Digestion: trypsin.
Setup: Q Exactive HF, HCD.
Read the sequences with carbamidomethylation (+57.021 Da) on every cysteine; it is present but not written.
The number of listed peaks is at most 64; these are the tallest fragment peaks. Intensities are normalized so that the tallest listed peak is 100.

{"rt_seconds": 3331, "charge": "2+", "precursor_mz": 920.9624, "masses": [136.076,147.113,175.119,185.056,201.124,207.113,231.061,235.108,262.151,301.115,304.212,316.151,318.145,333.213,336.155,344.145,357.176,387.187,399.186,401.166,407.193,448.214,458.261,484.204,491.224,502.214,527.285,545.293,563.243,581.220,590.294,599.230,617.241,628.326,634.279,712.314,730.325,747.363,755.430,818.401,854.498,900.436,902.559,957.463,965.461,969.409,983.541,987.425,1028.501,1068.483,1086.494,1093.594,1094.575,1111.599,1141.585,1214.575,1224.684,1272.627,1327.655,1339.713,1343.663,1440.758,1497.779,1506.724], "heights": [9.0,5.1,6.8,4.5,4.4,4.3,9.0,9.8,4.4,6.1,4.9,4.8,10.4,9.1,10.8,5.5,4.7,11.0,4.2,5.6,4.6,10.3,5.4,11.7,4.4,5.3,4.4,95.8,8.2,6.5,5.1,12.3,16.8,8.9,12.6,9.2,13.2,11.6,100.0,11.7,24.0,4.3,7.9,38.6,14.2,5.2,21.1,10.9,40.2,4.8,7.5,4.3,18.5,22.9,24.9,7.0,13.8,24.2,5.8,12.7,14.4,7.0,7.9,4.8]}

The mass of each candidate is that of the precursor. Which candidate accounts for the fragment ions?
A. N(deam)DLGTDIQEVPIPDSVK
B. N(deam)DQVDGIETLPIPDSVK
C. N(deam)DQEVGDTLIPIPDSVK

Answer: A

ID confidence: 0.99
Peak identities: y1+ (147.113), b2+ (231.061), a3+ (316.151), y3+ (333.213), b3+ (344.145), internal DIQ (357.176), internal DLGT (387.187), internal PDSV (399.186), b4+ (401.166), b5-H2O+ (484.204), b5+ (502.214), y5-H2O+ (527.285), y5+ (545.293), b6-H2O+ (599.230), b6+ (617.241), b7-H2O+ (712.314), b7+ (730.325), y7+ (755.430), y8+ (854.498), b9-H2O+ (969.409), y9+ (983.541), b9+ (987.425), b10-H2O+ (1068.483), b10+ (1086.494), y10-H2O+ (1093.594), y10-NH3+ (1094.575), y10+ (1111.599), y11+ (1224.684), y12+ (1339.713), y13+ (1440.758), y14+ (1497.779)